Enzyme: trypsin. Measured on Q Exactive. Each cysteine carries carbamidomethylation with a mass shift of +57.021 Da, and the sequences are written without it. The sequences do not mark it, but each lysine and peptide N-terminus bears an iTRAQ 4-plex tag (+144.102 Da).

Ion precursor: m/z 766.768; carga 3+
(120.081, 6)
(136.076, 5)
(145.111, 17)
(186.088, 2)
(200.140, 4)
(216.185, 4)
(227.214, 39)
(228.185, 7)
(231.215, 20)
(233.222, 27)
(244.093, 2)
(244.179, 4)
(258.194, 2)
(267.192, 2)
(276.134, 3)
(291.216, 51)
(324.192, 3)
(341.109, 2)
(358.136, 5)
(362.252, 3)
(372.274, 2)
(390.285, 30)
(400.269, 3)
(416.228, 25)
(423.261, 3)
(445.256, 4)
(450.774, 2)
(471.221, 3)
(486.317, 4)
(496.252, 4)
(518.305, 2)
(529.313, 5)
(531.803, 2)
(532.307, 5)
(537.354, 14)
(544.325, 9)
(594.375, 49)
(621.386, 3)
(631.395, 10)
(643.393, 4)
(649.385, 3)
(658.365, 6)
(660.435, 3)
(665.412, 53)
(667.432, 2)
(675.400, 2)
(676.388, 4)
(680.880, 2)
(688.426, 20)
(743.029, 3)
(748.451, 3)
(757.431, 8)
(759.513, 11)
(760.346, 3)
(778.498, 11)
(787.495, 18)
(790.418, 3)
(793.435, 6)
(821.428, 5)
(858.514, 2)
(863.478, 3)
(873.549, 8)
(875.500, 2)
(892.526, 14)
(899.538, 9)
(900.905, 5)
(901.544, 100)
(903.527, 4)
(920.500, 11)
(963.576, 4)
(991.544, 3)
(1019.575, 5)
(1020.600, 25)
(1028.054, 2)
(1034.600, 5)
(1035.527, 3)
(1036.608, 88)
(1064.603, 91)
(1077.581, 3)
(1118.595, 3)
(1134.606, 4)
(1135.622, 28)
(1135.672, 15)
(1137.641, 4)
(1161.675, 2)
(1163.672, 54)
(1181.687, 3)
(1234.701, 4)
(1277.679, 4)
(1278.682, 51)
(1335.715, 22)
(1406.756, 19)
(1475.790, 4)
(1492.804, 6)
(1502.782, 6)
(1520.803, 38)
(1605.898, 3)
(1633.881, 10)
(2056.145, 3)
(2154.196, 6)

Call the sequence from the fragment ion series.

With m/z 766.768 and charge 3+, the precursor has a neutral mass of 2297.282 Da.

The y series is read from the C-terminus and starts from water plus a proton (19.018):
y1 291.216: +272.198 = K(+144.10)
y2 390.285: +99.069 = V
y3 537.354: +147.069 = F
y4 594.375: +57.021 = G
y5 665.412: +71.037 = A
y6 778.498: +113.086 = L/I
y8 963.576: +185.078 = a gap (could be A + N, or G + Q, in either order)
y9 1020.600: +57.024 = G
y10 1135.622: +115.022 = a gap consistent with D
y11 1234.701: +99.079 = V
Spacing between the final y ion and MH+: 1063.59 = an unassigned stretch

From a start of one proton (1.007), the b ions read from the N-terminal end:
b1 244.179: +243.172 = V with the terminal +144.10
b3 416.228: +172.049 = a gap (could be D + G, in either order)
b4 688.426: +272.198 = K(+144.10)
b5 787.495: +99.069 = V
b6 901.544: +114.049 = N
b7 1064.603: +163.059 = Y
b8 1163.672: +99.069 = V
b10 1335.715: +172.043 = a gap (could be D + G, in either order)
b11 1406.756: +71.041 = A
b12 1520.803: +114.047 = N
b13 1633.881: +113.078 = L/I

Result: V(172.049 Da)KVNYV(115.022 Da)GANLAGFVK, incomplete where a mass is shown. L stands for leucine or isoleucine, which have the same mass.

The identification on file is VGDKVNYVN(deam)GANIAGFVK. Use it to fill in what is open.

Gap 172.049 -> GD (172.048)
Gap 115.022 -> N(deam) (115.027)
Whole peptide: calculated 2297.275 Da, measured 2297.282.

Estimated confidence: confident
Peak assignments: F immonium at 120.081; Y immonium at 136.076; intact tag at 145.111; int(AN) at 186.088; a1 at 216.185; int(N(deam)GA) at 244.093; b1 at 244.179; int(AGF) at 276.134; y1 at 291.216; int(N(deam)GAN) at 358.136; y2-H2O at 372.274; y2 at 390.285; b3 at 416.228; int(GDK) at 445.256; int(KVN) at 486.317; y3 at 537.354; int(GDKV) at 544.325; y4 at 594.375; int(KVNY) at 649.385; a4 at 660.435; y5 at 665.412; b4 at 688.426; y6 at 778.498; b5 at 787.495; a6 at 873.549; b6 at 901.544; y8 at 963.576; y9 at 1020.600; y17²⁺ at 1028.054; a7 at 1036.608; b7 at 1064.603; y10-NH3 at 1118.595; y10 at 1135.622; a8 at 1135.672; b8 at 1163.672; y11 at 1234.701; b10 at 1335.715; b11 at 1406.756; a12 at 1492.804; b12-H2O at 1502.782; b12 at 1520.803; a13 at 1605.898; b13 at 1633.881